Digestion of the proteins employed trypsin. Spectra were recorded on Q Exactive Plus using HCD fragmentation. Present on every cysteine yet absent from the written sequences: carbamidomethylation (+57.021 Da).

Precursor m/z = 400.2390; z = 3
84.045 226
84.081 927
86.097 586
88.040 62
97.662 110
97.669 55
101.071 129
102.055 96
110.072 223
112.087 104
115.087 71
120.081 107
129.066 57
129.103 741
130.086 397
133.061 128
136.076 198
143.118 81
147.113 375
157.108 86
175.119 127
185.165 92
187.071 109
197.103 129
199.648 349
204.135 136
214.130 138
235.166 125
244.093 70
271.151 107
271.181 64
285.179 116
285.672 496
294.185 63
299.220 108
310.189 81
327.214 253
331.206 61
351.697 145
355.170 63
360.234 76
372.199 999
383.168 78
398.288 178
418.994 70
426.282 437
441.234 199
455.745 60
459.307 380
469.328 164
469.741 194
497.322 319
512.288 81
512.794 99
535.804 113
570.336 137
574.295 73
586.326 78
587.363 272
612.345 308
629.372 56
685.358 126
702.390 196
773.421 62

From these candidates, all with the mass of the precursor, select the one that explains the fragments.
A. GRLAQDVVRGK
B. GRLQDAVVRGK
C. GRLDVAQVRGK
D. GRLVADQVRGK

D: GRLVADQVRGK.

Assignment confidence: 99%
Peak identities: 147.113 y1; 204.135 y2; 360.234 y3; 459.307 y4; 587.363 y5; 294.185 y5++; 702.390 y6; 351.697 y6++; 773.421 y7; 214.130 b2; 327.214 b3; 426.282 b4; 497.322 b5; 612.345 b6; 129.103 y1-H2O; 130.086 y1-NH3; 570.336 y5-NH3; 285.672 y5-NH3++; 685.358 y6-NH3; 197.103 b2-NH3; 310.189 b3-NH3; 299.220 a3; 398.288 a4; 469.328 a5; 187.071 internal AD; 244.093 internal DQ; 84.045 Q-NH3 immonium; 84.081 K-NH3 immonium; 86.097 L/I immonium; 88.040 D immonium; 101.071 Q immonium; 112.087 R-NH3 immonium